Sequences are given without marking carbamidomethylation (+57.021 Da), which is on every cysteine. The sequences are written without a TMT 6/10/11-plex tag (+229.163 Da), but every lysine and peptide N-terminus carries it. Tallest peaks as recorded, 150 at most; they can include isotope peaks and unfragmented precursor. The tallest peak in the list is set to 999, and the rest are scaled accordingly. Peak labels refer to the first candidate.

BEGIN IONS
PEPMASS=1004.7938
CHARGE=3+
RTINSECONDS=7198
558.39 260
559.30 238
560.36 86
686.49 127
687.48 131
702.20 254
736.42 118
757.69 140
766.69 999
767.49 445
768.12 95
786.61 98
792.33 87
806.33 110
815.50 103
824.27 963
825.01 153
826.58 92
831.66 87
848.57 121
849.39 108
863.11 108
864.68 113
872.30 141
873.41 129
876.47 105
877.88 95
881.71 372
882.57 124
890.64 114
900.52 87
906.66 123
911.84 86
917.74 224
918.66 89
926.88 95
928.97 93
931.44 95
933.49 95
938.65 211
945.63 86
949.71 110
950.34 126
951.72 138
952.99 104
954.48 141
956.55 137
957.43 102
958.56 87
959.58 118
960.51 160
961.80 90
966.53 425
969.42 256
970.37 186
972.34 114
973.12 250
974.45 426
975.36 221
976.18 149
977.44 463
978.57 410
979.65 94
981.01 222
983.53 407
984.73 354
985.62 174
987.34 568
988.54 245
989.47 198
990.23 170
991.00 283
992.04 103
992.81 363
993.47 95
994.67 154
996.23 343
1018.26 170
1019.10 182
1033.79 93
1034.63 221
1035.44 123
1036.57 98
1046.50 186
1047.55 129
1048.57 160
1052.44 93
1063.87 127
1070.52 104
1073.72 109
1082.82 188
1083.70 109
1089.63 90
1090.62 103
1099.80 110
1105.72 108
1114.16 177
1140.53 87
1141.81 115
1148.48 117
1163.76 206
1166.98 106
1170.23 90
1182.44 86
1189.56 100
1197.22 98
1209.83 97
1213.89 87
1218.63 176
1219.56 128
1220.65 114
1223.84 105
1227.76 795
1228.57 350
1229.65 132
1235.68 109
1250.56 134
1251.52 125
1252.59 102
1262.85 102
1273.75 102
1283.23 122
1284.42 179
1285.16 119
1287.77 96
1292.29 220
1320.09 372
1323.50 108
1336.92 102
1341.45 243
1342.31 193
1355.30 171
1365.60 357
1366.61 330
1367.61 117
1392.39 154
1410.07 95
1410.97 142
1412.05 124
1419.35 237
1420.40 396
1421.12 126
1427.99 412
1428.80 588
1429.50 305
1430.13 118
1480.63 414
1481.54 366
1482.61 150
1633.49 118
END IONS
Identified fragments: 558.39: y5 | 687.48: y6 +E | 786.61: y7 +V | 1046.50: y9 +EM | 702.20: y12^2 +SLR | 766.69: y13^2 +E | 824.27: y14^2 +D | 881.71: y15^2 +D | 1018.26: y18^2 +GSE | 977.44: b6 | 1034.63: b7 +G | 1250.56: b9 +SE | 1365.60: b10 +D | 1480.63: b11 +D | 983.53: b15^2 | 1227.76: b19^2 | 1320.09: b21^2 +LA | 1355.30: b22^2 +A | 1419.35: b23^2 +Q | 974.45: b15-18^2 | 1035.44: b7 13C | 1047.55: y9 13C | 1251.52: b9 13C | 1366.61: b10 13C | 1481.54: b11 13C
Interpretation: TVECEEGSEDDESLREMVELAAQR picked at isotope +1 (low)
Observed mass: 3011.360 Da (M+1 peak)

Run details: The biological material was derived from Homo sapiens. Digestion: trypsin. Recorded with CID fragmentation (instrument: Orbitrap Fusion Lumos). Expect fragment mass errors of up to 0.5 m/z.